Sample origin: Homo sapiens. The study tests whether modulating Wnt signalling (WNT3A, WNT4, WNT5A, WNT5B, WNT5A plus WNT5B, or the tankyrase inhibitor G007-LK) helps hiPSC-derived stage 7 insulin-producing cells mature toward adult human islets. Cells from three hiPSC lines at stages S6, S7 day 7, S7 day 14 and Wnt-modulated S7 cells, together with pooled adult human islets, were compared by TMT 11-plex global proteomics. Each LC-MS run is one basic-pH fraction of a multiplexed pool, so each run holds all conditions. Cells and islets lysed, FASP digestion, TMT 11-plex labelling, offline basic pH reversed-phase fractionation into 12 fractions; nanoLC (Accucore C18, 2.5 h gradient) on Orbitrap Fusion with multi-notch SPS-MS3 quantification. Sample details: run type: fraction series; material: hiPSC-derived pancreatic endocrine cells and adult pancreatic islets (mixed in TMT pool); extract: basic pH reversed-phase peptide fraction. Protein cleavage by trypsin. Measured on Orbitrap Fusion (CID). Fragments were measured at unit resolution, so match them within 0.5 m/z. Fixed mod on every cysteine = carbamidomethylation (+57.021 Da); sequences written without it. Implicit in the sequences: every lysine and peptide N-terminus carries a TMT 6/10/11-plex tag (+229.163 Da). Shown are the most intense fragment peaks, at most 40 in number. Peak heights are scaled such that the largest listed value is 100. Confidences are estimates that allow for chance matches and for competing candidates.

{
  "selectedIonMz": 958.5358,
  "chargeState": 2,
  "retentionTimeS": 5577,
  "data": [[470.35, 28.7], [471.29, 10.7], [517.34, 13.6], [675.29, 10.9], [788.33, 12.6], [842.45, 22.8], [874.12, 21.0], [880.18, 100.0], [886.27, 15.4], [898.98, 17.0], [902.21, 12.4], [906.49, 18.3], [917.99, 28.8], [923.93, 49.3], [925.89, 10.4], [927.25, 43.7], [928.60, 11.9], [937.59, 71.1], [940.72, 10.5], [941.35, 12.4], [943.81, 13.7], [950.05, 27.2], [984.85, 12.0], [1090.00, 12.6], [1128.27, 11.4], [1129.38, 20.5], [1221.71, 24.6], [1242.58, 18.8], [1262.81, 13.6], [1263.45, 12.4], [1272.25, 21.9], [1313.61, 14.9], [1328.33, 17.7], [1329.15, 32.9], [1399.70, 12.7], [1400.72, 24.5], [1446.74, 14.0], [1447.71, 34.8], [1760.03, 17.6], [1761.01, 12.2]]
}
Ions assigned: 470.35 (y4); 927.25 (y8); 1399.70 (y13); 517.34 (b3 +SSI); 675.29 (b5 +SA); 788.33 (b6 +L); 1446.74 (b12); 471.29 (y4 isotope)
Ranked matches: {"SSISALNSSQLEPVVR": "highly likely, 90%"}
Theoretical neutral mass: 1915.0577 Da; Backbone bonds with an ion: 5 of 15; Source protein: Dedicator of cytokinesis protein 7 (DOCK7, Q96N67); Neutral mass: 1915.057 Da